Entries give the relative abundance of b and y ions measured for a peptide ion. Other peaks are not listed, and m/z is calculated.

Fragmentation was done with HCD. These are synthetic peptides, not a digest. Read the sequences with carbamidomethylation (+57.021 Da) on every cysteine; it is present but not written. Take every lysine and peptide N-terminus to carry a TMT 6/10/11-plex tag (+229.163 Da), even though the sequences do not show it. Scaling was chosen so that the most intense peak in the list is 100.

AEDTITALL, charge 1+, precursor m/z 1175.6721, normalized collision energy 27
301.207[6] <b1>
430.250[11] <b2>
545.277[40] <b3>
646.325[27] <b4>
759.409[61] <b5>
860.456[45] <b6>
931.493[86] <b7>
1044.578[100] <b8>

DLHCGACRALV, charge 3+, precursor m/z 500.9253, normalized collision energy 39
118.086[4] <y1>
231.170[2] <y2>
298.174[13] <b3++>
345.197[100] <b1>
378.189[3] <b4++>
406.700[5] <b5++>
442.218[3] <b6++>
458.281[62] <b2>
522.234[2] <b7++>
595.340[10] <b3>
600.284[2] <b8++>
618.339[3] <y5>
689.376[3] <y6>
746.398[12] <y7>
906.428[8] <y8>

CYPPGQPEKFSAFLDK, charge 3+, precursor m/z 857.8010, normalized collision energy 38
376.276[99] <y1>
390.201[100] <b1>
491.303[17] <y2>
553.264[81] <b2>
604.387[13] <y3>
650.317[7] <b3>
707.429[18] <y8++>
751.455[15] <y4>
758.405[11] <b9++>
804.391[4] <b5>
820.477[40] <y10++>
822.492[11] <y5>
831.939[5] <b10++>
875.455[11] <b11++>
909.524[16] <y6>
910.974[7] <b12++>
913.017[9] <y12++>
932.450[22] <b6>
961.543[19] <y13++>
984.508[4] <b13++>
1010.069[30] <y14++>
1056.593[9] <y7>
1098.564[10] <b15++>
1158.545[3] <b8>

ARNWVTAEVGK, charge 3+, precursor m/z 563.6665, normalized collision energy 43
229.158[18] <b2++>
286.179[31] <b3++>
301.207[6] <b1>
376.276[21] <y1>
379.219[27] <b4++>
428.753[16] <b5++>
433.297[100] <y2>
479.277[24] <b6++>
514.796[17] <b7++>
532.366[43] <y3>
571.351[6] <b3>
579.317[33] <b8++>
628.851[3] <b9++>
657.362[2] <b10++>
661.408[21] <y4>
732.445[17] <y5>
757.431[9] <b4>
833.493[16] <y6>
856.499[4] <b5>
932.561[2] <y7>
957.547[3] <b6>
1028.584[2] <b7>
1118.641[1] <y8>
1157.626[9] <b8>
1313.716[1] <b10>

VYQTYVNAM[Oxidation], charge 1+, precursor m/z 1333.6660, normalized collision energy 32
166.053[2] <y1>
237.090[2] <y2>
329.239[35] <b1>
351.133[2] <y3>
450.202[1] <y4>
492.302[34] <b2>
620.361[58] <b3>
721.408[73] <b4>
884.472[100] <b5>
983.540[65] <b6>
1097.583[49] <b7>
1168.620[20] <b8>

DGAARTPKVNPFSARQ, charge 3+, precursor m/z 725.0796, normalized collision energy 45
147.076[60] <y1>
303.178[13] <y2>
345.197[100] <b1>
350.701[19] <b5++>
374.215[12] <y3>
402.219[25] <b2>
461.247[11] <y4>
473.256[48] <b3>
544.293[25] <b4>
608.315[5] <y5>
628.380[6] <b8++>
677.914[8] <b9++>
686.899[9] <y10++>
700.394[7] <b5>
705.368[26] <y6>
734.935[17] <b10++>
819.411[9] <y7>
850.992[7] <y13++>
898.494[10] <b7>
915.021[11] <y15++>
918.479[11] <y8>
936.031[10] <b14++>
1372.790[7] <y10>

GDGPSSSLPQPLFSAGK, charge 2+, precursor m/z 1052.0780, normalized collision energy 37
287.192[13] <b1>
376.276[22] <y1>
402.219[100] <b2>
433.297[44] <y2>
459.240[29] <b3>
504.334[27] <y3>
556.293[6] <b4>
591.366[37] <y4>
643.325[23] <b5>
730.357[38] <b6>
738.435[31] <y5>
774.435[1] <y13++>
817.389[76] <b7>
851.519[6] <y6>
930.473[41] <b8>
948.572[58] <y7>
1027.526[3] <b9>
1076.630[2] <y8>
1155.584[17] <b10>
1173.683[20] <y9>
1286.767[2] <y10>
1365.721[2] <b12>